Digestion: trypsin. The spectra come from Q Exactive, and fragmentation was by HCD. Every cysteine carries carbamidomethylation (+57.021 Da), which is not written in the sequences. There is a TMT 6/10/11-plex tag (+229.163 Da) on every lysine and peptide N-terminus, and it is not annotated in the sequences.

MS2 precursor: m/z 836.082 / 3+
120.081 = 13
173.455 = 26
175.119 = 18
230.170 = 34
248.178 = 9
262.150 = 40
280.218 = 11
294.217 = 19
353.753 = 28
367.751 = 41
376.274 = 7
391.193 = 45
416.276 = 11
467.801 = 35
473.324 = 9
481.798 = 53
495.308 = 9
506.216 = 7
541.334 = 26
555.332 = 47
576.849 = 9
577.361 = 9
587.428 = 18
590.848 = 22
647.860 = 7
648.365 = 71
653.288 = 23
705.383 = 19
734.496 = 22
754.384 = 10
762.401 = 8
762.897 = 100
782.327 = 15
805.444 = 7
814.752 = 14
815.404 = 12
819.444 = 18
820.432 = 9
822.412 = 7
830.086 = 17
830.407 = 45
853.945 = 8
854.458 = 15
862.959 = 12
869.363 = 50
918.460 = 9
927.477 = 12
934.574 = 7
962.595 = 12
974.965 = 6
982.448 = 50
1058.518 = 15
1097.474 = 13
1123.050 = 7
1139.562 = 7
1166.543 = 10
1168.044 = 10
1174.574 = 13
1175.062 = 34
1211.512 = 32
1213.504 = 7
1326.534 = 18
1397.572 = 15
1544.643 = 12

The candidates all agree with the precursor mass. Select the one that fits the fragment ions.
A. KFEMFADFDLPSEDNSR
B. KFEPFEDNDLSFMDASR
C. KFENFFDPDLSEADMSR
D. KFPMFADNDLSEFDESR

D

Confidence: secure, 99%
Fragment annotation: 175.119 -> y1, 262.150 -> y2, 391.193 -> y3, 506.216 -> y4, 653.288 -> y5, 782.327 -> y6, 869.363 -> y7, 982.448 -> y8, 1097.474 -> y9, 1211.512 -> y10, 1326.534 -> y11, 1397.572 -> y12, 1544.643 -> y13, 587.428 -> b1, 294.217 -> b1²⁺, 734.496 -> b2, 367.751 -> b2²⁺, 416.276 -> b3²⁺, 962.595 -> b4, 481.798 -> b4²⁺, 555.332 -> b5²⁺, 590.848 -> b6²⁺, 648.365 -> b7²⁺, 705.383 -> b8²⁺, 762.897 -> b9²⁺, 819.444 -> b10²⁺, 862.959 -> b11²⁺, 927.477 -> b12²⁺, 1058.518 -> b14²⁺, 1123.050 -> b15²⁺, 1166.543 -> b16²⁺, 754.384 -> b9-NH3²⁺, 853.945 -> b11-H2O²⁺, 918.460 -> b12-H2O²⁺, 830.086 -> p-H2O³⁺, 830.407 -> p-NH3³⁺, 120.081 -> imm(F), 230.170 -> whole tag